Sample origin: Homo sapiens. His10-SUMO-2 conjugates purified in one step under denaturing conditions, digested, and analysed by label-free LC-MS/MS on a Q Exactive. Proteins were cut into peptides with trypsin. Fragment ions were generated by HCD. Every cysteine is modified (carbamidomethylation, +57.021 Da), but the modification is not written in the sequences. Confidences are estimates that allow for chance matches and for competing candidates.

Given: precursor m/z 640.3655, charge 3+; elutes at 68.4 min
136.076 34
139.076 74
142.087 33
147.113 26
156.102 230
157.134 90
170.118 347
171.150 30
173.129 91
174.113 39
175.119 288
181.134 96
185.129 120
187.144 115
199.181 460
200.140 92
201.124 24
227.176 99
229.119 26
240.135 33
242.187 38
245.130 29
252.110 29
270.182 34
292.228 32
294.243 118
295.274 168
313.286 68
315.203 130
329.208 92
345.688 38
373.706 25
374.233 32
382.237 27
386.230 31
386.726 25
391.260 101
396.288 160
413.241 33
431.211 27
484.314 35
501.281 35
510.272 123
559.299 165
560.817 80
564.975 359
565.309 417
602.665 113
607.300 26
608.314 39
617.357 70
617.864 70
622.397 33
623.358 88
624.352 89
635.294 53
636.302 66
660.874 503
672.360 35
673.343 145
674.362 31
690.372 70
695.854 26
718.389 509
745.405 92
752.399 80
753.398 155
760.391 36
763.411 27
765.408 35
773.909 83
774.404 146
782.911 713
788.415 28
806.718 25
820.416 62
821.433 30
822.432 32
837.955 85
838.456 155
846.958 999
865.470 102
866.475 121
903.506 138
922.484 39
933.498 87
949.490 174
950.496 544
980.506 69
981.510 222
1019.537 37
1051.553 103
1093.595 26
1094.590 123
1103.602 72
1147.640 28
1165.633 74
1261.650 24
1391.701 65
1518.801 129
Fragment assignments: y1 at 175.119, y5 at 690.372, y5^2 at 345.688, y9^2 at 560.817, y10^2 at 617.357, y11^2 at 660.874, y12^2 at 718.389, y13^2 at 782.911, y14^2 at 846.958, y14^3 at 564.975, y15^2 at 903.506, y15^3 at 602.665, b2 at 227.176, b4 at 484.314, y5-H2O at 672.360, y5-NH3 at 673.343, y6-NH3 at 820.416, y7-NH3 at 933.498, y9-NH3 at 1103.602, y13-H2O^2 at 773.909, y13-NH3^2 at 774.404, y14-H2O^2 at 837.955, a2 at 199.181, int(SL-CO) at 173.129, int(SL) at 201.124, int(IK) at 242.187, int(FP) at 245.130, y14^3 isotope at 565.309, y10^2 isotope at 617.864, y14-H2O^2 isotope at 838.456
Possible sequences:
1. IIKEDSLGILFPFRDR (prob. 0.99)
Mods: none | Molecular formula: C89H143N23O24 | Theoretical neutral mass: 1918.0676 Da | Error: +3.7 ppm | Share of listed intensity explained: 51% | From protein: Sal-like protein 1 (SALL1, Q9NSC2) | Location: 980-995 | Residues whose order the peaks leave open: G8-F11, P12-D15